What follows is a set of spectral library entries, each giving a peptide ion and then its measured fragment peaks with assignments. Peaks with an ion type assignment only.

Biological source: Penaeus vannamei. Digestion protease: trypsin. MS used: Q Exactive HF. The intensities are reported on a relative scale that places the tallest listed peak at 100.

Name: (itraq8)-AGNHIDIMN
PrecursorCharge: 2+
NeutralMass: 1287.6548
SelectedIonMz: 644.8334
mz: [104.053, 110.072, 133.061, 201.124, 229.118, 264.101, 342.689, 376.245, 399.232, 447.738, 448.231, 456.745, 513.288, 547.313, 656.379, 684.373, 912.484]
rel_int: [3, 32, 6, 3, 3, 6, 29, 5, 8, 4, 12, 100, 7, 18, 4, 14, 5]
annotation: ["imm(M)", "imm(H)", "y1", "internal-ID-CO", "internal-ID", "y2", "b4++", "b1", "b5++", "b6-H2O++", "b6-NH3++", "b6++", "b7++", "b3", "a4", "b4", "b6"]
How sure: 99%

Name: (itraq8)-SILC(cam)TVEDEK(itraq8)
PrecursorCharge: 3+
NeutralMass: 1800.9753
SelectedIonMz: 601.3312
mz: [102.055, 133.043, 173.128, 201.124, 392.241, 451.314, 477.332, 487.317, 505.326, 562.347, 580.360, 618.409, 649.338, 695.383, 778.440, 806.416, 824.428, 861.480, 879.492, 923.500]
rel_int: [15, 29, 18, 17, 33, 80, 11, 18, 100, 18, 36, 60, 13, 38, 19, 15, 47, 34, 20, 8]
annotation: ["imm(E)", "imm(C(cam))", "internal-TV-CO", "internal-TV", "b1", "y1", "a2", "b2-H2O", "b2", "y2-H2O", "y2", "b3", "y8++", "y3", "b4", "y4-H2O", "y4", "b5-H2O", "b5", "y5"]
How sure: 99%

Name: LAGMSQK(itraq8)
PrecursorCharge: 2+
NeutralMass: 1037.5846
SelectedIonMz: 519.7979
mz: [104.053, 157.133, 185.128, 242.150, 305.209, 451.315, 562.348, 579.378, 666.407, 854.466]
rel_int: [23, 43, 49, 90, 30, 100, 21, 16, 71, 24]
annotation: ["imm(M)", "a2", "b2", "b3", "cleaved tag", "y1", "y2-NH3", "y2", "y3", "y5"]
How sure: 95%

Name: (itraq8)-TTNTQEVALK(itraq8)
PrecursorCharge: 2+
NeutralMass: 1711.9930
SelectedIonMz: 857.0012
mz: [305.209, 406.257, 451.315, 489.294, 507.308, 564.401, 621.346, 635.437, 722.394, 734.508, 847.992, 848.492, 850.454, 863.547, 979.497, 1078.564, 1092.660, 1149.602, 1262.691, 1307.743]
rel_int: [39, 31, 100, 9, 9, 29, 26, 36, 12, 15, 23, 26, 18, 9, 42, 29, 9, 35, 30, 14]
annotation: ["cleaved tag", "b1", "y1", "b2-H2O", "b2", "y2", "b3", "y3", "b4", "y4", "precursor-H2O++", "precursor-NH3++", "b5", "y5", "b6", "b7", "y7", "b8", "b9", "y9"]
How sure: 99%